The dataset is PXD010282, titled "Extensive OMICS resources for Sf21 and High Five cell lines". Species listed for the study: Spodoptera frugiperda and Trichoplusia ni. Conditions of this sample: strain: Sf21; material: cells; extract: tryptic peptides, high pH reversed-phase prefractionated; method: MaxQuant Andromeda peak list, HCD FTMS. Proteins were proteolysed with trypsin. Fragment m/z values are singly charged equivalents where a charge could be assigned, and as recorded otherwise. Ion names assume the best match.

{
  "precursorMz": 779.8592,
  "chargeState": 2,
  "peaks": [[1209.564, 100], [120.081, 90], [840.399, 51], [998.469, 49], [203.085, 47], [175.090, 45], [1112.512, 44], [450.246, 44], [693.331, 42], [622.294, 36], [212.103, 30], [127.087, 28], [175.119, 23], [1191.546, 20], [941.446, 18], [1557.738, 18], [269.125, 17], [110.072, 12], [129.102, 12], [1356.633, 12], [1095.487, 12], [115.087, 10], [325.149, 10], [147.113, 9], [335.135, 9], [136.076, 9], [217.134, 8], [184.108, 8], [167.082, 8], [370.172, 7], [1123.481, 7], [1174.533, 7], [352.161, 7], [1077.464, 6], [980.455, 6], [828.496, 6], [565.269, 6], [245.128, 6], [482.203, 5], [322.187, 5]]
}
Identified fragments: 175.119: y1+, 322.187: y2+, 450.246: y3+, 565.269: y4+, 622.294: y5+, 693.331: y6+, 840.399: y7+, 941.446: y8+, 998.469: y9+, 1112.512: y10+, 1209.564: y11+, 1356.633: y12+, 203.085: b2+, 980.455: y9-H2O+, 1095.487: y10-NH3+, 1191.546: y11-H2O+, 175.090: a2+, 184.108: internal PN-CO, 212.103: internal PN, 217.134: internal FP-CO, 245.128: internal FP, 269.125: internal PNG, 370.172: internal PNGT, 120.081: imm F
Call: AMFPNGTFAGDQFR (0.99)
Elemental formula: C70H99N19O20S
Calculated monoisotopic mass: 1557.7034 Da
Matched intensity: 82%
Observed mass: 1557.704 Da
Order taken from the database: A1-M2